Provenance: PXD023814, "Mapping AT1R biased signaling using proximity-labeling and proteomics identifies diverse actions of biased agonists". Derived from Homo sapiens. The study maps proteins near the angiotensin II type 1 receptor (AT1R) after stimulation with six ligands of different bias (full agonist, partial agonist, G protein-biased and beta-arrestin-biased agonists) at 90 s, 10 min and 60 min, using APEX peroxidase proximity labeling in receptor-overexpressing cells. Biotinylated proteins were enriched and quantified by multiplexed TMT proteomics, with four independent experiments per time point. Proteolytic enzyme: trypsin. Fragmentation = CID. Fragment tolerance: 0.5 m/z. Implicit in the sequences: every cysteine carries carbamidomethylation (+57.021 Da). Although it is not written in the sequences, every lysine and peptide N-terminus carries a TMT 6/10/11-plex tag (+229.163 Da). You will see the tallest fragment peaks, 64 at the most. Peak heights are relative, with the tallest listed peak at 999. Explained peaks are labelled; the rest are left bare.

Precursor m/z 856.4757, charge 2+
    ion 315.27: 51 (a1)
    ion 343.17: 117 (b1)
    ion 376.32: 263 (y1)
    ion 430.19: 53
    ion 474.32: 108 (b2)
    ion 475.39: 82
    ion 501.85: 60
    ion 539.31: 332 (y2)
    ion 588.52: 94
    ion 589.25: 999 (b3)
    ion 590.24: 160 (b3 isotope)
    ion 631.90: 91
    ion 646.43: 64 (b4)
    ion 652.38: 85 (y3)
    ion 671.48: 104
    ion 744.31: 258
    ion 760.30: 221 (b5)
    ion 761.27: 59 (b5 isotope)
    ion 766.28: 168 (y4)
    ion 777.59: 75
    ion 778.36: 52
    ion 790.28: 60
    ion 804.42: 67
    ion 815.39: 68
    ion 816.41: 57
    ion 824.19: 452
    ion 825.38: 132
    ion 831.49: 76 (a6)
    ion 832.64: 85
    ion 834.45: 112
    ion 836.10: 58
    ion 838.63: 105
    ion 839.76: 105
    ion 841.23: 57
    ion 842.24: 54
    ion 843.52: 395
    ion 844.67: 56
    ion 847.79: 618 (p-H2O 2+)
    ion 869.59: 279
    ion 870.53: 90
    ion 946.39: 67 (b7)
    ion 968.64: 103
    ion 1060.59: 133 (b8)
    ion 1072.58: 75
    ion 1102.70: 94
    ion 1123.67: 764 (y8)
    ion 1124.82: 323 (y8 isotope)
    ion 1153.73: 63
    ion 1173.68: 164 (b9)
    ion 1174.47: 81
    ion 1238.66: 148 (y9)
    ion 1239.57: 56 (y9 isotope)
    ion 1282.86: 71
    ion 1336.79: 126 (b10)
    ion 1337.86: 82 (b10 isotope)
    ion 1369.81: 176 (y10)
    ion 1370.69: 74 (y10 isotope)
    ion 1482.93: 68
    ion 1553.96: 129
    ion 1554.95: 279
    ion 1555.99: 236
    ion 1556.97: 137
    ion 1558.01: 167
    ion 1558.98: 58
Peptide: LMDGNVSNIYK - near certain, 99%
Elemental formula: C70[13C]8H128N16[15N]2O22S
Precursor mass error: -0.7 ppm
Share of listed intensity explained: 54%
Bonds covered: 9 of 10
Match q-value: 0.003
Protein's organism: Homo sapiens
Neutral mass: 1710.937 Da
Peptide ends: one end was not made by the enzyme
Residues the ladder does not order: V6-S7